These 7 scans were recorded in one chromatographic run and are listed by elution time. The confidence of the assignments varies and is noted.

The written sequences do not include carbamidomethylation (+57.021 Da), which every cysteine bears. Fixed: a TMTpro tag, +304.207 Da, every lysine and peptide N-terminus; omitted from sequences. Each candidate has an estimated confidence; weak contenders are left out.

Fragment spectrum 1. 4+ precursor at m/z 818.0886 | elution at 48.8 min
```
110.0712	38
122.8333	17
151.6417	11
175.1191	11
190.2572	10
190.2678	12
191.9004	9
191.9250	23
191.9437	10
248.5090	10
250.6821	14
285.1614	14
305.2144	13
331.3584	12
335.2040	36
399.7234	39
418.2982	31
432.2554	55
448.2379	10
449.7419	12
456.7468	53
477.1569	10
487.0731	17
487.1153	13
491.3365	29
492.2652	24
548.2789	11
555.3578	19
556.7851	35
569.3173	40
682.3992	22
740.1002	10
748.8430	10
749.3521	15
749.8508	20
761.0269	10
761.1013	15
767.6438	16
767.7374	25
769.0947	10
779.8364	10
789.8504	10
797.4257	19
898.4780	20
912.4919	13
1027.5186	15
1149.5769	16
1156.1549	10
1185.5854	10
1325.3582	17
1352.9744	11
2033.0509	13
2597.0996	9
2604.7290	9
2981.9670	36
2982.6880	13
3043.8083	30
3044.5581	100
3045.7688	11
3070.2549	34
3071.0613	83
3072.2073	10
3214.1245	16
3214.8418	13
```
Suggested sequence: LHNENAEM[Oxidation]DS[Phospho]DSSSS[Phospho]GTETDLHGSLR
Probability: 0.25
Not ruled out: LHNENAEM[Oxidation]DS[Phospho]DSSS[Phospho]SGTETDLHGSLR 0.20; LHNENAEM[Oxidation]DS[Phospho]DS[Phospho]SSSGTETDLHGSLR 0.20; LHNENAEM[Oxidation]DS[Phospho]DSS[Phospho]SSGTETDLHGSLR 0.15; other 0.20
Fragment ions (first sequence): 175.12 [y1] | 432.26 [y4] | 569.32 [y5] | 285.16 [y5++] | 682.40 [y6] | 797.43 [y7] | 898.48 [y8] | 449.74 [y8++] | 1027.52 [y9] | 1185.59 [y11] | 418.30 [b1] | 555.36 [b2] | 335.20 [b3++] | 399.72 [b4++] | 912.49 [b5] | 456.75 [b5++] | 492.27 [b6++] | 556.79 [b7++] | 448.24 [b5-NH3++] | 548.28 [b7-NH3++] | 779.84 [b11-H3PO4++] | 110.07 [Imm-H] | 305.21 [intact tag]

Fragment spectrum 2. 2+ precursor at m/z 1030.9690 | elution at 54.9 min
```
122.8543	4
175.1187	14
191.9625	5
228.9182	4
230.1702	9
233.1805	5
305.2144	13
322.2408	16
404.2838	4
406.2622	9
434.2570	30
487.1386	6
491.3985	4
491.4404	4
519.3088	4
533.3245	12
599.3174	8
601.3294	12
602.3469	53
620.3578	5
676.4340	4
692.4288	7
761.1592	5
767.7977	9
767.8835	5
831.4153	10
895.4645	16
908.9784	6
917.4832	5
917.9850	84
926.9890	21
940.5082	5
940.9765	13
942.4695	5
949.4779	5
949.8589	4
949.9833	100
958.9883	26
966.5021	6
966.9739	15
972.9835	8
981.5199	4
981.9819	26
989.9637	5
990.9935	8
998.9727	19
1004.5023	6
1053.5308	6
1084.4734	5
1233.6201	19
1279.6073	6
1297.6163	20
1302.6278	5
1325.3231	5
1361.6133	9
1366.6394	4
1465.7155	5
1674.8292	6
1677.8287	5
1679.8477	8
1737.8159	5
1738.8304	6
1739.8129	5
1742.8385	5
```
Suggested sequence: EVS[Phospho]PM[Oxidation]SAPNM[Oxidation]PSIER
Probability: 0.85
Not ruled out: EVSPM[Oxidation]S[Phospho]APNM[Oxidation]PSIER 0.05
Modifications: phosphorylation on S3, oxidation on M5 and oxidation on M10 | Matched intensity: 33%
Fragment ions (first sequence): 175.12 [y1] | 601.33 [y5] | 1361.61 [y12] | 434.26 [b1] | 533.32 [b2] | 895.46 [y8-CH4SO] | 966.50 [y9-CH4SO] | 1053.53 [y10-CH4SO] | 1297.62 [y12-CH4SO] | 602.35 [b3-H3PO4] | 1004.50 [b7-H3PO4] | 1084.47 [b7-H2O] | 406.26 [a1] | 981.98 [prec-H3PO4++] | 998.97 [prec-CH4SO++] | 305.21 [intact tag]

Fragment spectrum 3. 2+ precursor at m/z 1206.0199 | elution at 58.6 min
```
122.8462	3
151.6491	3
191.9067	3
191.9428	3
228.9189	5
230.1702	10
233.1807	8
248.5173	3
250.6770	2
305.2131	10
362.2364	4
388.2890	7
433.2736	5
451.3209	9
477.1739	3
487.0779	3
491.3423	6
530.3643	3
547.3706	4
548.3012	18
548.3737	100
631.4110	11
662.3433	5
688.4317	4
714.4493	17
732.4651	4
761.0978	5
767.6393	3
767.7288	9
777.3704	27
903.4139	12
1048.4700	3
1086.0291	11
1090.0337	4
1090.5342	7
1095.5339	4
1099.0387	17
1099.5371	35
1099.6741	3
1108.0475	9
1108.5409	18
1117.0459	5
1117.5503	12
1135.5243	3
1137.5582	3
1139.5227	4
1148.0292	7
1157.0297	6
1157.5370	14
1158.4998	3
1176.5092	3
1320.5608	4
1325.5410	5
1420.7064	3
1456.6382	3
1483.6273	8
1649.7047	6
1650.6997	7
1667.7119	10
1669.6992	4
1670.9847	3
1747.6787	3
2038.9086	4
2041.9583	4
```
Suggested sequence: GADNDGS[Phospho]GSESGYTT[Phospho]PK
Probability: 0.65
Not ruled out: GADNDGSGS[Phospho]ESGYTT[Phospho]PK 0.30
Fragment ions (first sequence): 451.32 [y1] | 548.37 [y2] | 1137.56 [y7] | 362.24 [b1] | 433.27 [b2] | 548.30 [b3] | 662.34 [b4] | 777.37 [b5] | 530.36 [y2-H2O] | 631.41 [y3-H3PO4] | 732.47 [y4-H3PO4] | 903.41 [b7-H3PO4] | 1176.51 [b10-H3PO4] | 1320.56 [b12-H3PO4] | 1483.63 [b13-H3PO4] | 1157.03 [prec-H3PO4++] | 305.21 [intact tag] | 1157.54 [prec-H3PO4++ isotope]

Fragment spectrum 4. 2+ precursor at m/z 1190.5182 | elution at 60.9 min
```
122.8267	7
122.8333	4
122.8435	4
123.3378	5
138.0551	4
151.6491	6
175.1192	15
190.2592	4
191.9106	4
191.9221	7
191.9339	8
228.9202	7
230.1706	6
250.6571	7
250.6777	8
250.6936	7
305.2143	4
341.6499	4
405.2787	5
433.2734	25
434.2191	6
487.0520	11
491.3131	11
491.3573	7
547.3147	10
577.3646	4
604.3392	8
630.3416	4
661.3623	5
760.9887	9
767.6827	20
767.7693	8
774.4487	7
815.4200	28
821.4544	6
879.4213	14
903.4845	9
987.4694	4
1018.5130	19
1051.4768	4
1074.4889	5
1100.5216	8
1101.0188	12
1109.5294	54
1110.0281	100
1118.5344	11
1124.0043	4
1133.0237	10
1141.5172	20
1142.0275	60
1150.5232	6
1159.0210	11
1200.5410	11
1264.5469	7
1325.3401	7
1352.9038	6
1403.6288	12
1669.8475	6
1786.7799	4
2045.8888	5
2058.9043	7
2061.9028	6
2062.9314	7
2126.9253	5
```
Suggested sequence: QNGGLEDS[Phospho]GSGDGQM[Oxidation]LCVR
Probability: 0.55
Not ruled out: QNGGLEDSGS[Phospho]GDGQM[Oxidation]LCVR 0.40
Fragment ions (first sequence): 175.12 [y1] | 434.22 [y3] | 879.42 [y7] | 1051.48 [y9] | 433.27 [b1] | 547.31 [b2] | 604.34 [b3] | 661.36 [b4] | 774.45 [b5] | 903.48 [b6] | 1018.51 [b7] | 630.34 [y5-CH4SO] | 815.42 [y7-CH4SO] | 987.47 [y9-CH4SO] | 1264.55 [y12-H3PO4] | 1403.63 [b12-H3PO4] | 405.28 [a1] | 1141.52 [prec-H3PO4++] | 305.21 [intact tag]

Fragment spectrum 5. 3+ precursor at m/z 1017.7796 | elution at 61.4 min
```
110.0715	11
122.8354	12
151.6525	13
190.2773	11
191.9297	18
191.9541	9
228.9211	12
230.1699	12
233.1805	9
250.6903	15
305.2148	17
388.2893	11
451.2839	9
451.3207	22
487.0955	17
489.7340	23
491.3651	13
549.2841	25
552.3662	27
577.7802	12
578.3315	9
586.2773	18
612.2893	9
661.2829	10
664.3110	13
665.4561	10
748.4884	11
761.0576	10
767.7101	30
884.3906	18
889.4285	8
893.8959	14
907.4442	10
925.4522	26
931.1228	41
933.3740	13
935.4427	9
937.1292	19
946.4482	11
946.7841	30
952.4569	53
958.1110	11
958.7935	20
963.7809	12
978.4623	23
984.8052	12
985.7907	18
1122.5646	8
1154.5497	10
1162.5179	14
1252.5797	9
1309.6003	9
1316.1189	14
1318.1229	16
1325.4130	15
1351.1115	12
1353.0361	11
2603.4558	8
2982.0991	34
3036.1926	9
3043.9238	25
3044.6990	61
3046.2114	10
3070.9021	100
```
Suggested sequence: EDDRS[Phospho]QHS[Phospho]SGNGNDFEM[Oxidation]ITK
Probability: 0.85
Not ruled out: EDDRS[Phospho]QHSS[Phospho]GNGNDFEM[Oxidation]ITK 0.05
Modifications: phosphorylation on S5, phosphorylation on S8 and oxidation on M17 | Matched intensity: 17%
Fragment ions (first sequence): 451.32 [y1] | 552.37 [y2] | 665.46 [y3] | 549.28 [b2] | 664.31 [b3] | 748.49 [y4-CH4SO] | 889.43 [b5-H3PO4] | 1154.55 [b7-H3PO4] | 577.78 [b7-H3PO4++] | 661.28 [b8-H3PO4++] | 933.37 [b14-H3PO4++] | 110.07 [Imm-H] | 305.21 [intact tag]

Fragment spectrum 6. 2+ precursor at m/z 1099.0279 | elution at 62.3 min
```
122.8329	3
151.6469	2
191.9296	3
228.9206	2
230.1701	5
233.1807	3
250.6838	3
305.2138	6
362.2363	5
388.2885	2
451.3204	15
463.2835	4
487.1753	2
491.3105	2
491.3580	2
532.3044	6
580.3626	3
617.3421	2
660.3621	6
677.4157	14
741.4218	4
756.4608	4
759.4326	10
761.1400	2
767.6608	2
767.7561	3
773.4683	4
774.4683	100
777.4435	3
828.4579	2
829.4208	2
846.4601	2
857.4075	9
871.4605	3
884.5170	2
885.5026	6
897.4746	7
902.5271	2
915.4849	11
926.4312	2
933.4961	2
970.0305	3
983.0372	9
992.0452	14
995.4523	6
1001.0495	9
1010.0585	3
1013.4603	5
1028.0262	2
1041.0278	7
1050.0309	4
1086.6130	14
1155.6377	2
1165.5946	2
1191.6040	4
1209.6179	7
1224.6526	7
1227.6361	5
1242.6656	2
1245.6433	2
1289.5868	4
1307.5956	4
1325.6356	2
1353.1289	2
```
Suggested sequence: GTS[Phospho]QVSS[Phospho]PSQPPEK
Probability: 0.95
Modifications: phosphorylation on S3 and phosphorylation on S7 | Matched intensity: 56%
Fragment ions: 451.32 [y1] | 580.36 [y2] | 677.42 [y3] | 774.47 [y4] | 902.53 [y5] | 1086.61 [y7] | 362.24 [b1] | 463.28 [b2] | 857.41 [b5] | 756.46 [y4-H2O] | 884.52 [y5-H2O] | 885.50 [y5-NH3] | 1155.64 [y8-H3PO4] | 1242.67 [y9-H3PO4] | 532.30 [b3-H3PO4] | 660.36 [b4-H3PO4] | 759.43 [b5-H3PO4] | 846.46 [b6-H3PO4] | 926.43 [b6-H2O] | 1013.46 [b7-H3PO4] | 1050.03 [prec-H3PO4++] | 305.21 [intact tag]

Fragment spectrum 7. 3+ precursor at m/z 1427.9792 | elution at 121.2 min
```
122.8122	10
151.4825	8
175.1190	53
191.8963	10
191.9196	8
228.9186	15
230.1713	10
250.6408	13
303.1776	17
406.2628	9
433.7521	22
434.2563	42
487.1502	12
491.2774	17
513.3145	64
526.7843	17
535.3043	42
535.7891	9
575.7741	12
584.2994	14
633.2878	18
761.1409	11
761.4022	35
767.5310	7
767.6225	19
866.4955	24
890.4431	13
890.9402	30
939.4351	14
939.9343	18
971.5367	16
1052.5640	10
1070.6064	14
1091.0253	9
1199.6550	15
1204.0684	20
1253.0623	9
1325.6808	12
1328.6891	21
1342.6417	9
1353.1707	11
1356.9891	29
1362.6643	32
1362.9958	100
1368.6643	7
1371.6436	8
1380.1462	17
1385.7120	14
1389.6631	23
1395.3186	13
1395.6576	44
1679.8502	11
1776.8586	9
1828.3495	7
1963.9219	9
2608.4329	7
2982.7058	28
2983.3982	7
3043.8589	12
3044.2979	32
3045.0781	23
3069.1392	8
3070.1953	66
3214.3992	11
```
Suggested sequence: ETPEPLVEEGPQS[Phospho]PEGESQPWLTDDADQRS[Phospho]PLQR
Probability: 0.99
Modifications: phosphorylation on S13 and phosphorylation on S30 | Matched intensity: 49%
Fragment ions: 175.12 [y1] | 303.18 [y2] | 513.31 [y4] | 575.77 [y9++] | 633.29 [y10++] | 939.44 [y15++] | 1253.06 [y21++] | 434.26 [b1] | 535.30 [b2] | 761.40 [b4] | 971.54 [b6] | 1070.61 [b7] | 1199.66 [b8] | 1328.69 [b9] | 1385.71 [b10] | 866.50 [y7-H3PO4] | 433.75 [y7-H3PO4++] | 1052.56 [y9-H3PO4] | 526.78 [y9-H3PO4++] | 584.30 [y10-H3PO4++] | 890.44 [y15-H3PO4++] | 1091.03 [y19-H3PO4++] | 1204.07 [y21-H3PO4++] | 1679.85 [b13-H3PO4] | 406.26 [a1] | 1395.32 [prec-H3PO4+++] | 939.93 [y15++ isotope] | 1395.66 [prec-H3PO4+++ isotope]

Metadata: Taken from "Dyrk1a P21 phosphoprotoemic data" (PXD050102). Organism of origin: Mus musculus. Conditions of this sample: material: whole brain; time: postnatal day 21; extract: phosphopeptide immunoaffinity enrichment. The proteins were cleaved with trypsin. MS instrument: Orbitrap Fusion | fragmentation: HCD.